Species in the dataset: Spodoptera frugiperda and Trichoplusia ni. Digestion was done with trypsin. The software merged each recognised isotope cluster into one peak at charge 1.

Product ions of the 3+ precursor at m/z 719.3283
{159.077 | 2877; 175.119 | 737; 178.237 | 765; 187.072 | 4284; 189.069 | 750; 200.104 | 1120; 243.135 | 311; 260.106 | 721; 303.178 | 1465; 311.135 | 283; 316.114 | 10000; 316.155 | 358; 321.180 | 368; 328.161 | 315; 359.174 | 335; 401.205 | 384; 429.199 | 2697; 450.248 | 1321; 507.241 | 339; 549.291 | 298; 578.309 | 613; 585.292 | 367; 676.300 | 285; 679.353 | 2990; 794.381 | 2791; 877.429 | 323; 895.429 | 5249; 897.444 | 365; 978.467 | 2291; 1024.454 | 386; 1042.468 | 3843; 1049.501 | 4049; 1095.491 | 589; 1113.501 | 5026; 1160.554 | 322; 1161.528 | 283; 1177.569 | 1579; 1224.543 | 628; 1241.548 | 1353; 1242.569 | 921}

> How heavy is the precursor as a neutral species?
The calculation (m/z − 1.00728) × 3 returns 2154.963 Da.

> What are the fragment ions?
159.077: a2, 175.119: y1, 187.072: b2, 189.069: GM internal, 200.104: AQ internal, 243.135: EI internal, 260.106: GMA internal, 303.178: y3, 316.114: b3, 328.161: AQQ internal, 359.174: VGMA internal, 401.205: a4, 429.199: b4, 450.248: y4, 578.309: y5, 585.292: b6, 679.353: y6, 794.381: y7, 895.429: y8, 978.467: y9-64, 1024.454: y9-18, 1042.468: y9, 1049.501: y10-64, 1095.491: y10-18, 1113.501: y10, 1177.569: y11-64, 1224.543: y11-17

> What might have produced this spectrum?
DAEIVGMAQQAM(+15.99)TDTQFGAR, almost certain

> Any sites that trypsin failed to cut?
The peptide contains none.

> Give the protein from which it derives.
LOW QUALITY PROTEIN: myosin heavy chain, non-muscle (LOC118264677, A0A9R0E7Q1, Spodoptera frugiperda), residues 622 to 641; the same sequence is also encoded elsewhere (other genes: 2).

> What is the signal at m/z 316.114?
m/z 316.114 is b3: the first 3 residues (DAE), charge 1+.